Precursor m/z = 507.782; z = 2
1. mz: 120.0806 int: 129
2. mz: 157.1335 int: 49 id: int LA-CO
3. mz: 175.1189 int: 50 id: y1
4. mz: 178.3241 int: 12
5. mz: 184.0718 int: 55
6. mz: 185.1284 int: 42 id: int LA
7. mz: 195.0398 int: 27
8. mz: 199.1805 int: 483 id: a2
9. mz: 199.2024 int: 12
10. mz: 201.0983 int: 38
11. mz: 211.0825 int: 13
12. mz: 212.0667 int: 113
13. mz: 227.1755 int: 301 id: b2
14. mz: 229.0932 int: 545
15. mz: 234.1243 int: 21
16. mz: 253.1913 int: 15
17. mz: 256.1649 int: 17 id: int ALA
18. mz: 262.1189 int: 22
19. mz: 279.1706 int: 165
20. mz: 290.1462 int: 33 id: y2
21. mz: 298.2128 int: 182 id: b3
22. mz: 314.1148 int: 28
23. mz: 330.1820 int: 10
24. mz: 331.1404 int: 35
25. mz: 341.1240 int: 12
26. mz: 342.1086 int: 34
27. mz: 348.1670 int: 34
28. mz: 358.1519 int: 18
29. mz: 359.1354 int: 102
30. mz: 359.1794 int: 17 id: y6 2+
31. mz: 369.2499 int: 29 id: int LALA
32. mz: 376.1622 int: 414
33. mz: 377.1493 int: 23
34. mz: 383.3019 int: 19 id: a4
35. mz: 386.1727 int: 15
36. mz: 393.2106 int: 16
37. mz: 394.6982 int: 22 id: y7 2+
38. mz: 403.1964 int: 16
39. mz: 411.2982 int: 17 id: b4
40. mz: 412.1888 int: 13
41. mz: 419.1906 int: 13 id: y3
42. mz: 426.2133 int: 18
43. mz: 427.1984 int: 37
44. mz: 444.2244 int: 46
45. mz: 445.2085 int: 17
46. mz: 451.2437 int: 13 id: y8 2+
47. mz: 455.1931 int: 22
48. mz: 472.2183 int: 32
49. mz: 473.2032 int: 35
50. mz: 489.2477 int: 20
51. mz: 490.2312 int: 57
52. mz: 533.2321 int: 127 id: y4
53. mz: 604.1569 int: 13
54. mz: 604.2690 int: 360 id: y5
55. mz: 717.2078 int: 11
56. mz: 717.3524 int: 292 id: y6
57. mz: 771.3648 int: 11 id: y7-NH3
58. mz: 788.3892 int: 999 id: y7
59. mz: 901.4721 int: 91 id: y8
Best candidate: LLALANEDR
Posterior probability: 99%
Modified residues: none; Backbone bonds with an ion: 8 of 8; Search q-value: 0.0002; Measured neutral mass: 1013.549 Da

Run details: The study covers Yarrowia lipolytica and Rhodotorula toruloides. Sample conditions: strain: IFO0880; material: cells; method: label-free data-dependent acquisition, Orbitrap Fusion Lumos. Proteins were cut into peptides with trypsin. Fragmentation mode: HCD.